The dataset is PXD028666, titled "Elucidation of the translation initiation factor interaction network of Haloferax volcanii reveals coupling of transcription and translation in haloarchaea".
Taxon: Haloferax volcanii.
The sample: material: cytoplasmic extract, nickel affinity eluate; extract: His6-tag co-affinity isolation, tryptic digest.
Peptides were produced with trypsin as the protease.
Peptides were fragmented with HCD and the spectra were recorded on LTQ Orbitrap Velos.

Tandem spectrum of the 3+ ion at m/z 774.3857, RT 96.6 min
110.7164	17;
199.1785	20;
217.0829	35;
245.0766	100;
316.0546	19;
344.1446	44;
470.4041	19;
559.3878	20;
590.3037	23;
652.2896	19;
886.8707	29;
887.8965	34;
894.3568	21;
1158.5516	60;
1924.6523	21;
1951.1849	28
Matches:
#1 DEVILIGATNHPDQLDSAAWR - 60%
#2 none of these - 40%
Assigned peaks: 217.08 a2; 245.08 b2; 344.14 b3; 590.30 y5; 1158.55 y10